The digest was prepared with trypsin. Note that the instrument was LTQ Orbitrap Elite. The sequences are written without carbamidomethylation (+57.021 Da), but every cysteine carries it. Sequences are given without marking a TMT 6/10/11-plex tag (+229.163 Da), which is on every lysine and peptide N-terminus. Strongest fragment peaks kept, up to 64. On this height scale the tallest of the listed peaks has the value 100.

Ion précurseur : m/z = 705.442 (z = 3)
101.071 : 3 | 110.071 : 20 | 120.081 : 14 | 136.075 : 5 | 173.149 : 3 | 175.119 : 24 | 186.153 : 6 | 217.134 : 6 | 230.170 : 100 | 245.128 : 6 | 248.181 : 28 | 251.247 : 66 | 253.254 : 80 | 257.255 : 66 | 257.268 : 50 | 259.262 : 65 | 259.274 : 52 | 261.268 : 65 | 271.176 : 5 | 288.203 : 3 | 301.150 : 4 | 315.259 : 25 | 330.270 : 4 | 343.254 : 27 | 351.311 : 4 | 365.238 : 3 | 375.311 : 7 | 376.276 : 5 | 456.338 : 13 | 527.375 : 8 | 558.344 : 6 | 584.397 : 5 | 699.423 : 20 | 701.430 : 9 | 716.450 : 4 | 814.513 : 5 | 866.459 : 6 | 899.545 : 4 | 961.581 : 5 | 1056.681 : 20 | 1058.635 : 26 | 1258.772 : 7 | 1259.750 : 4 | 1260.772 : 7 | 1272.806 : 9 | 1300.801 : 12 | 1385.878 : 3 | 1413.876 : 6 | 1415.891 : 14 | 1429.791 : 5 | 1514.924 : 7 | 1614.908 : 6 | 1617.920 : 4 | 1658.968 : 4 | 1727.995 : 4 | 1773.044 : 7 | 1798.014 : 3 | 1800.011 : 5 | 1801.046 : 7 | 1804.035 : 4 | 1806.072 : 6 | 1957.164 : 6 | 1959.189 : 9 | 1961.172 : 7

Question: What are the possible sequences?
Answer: ILAGDKPFITAQILR
Posterior probability: 99%

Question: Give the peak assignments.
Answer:
101.071	immonium Q
120.081	immonium F
175.119	y_1
230.170	tag ion
271.176	y_2-NH3
288.203	y_2
301.150	internal TAQ
315.259	a_1
343.254	b_1
456.338	b_2
527.375	b_3
584.397	b_4
699.423	b_5
701.430	y_6
814.513	y_7
961.581	y_8
1056.681	b_6
1058.635	y_9
1272.806	a_8
1300.801	b_8
1413.876	b_9
1415.891	y_10
1514.924	b_10
1658.968	y_13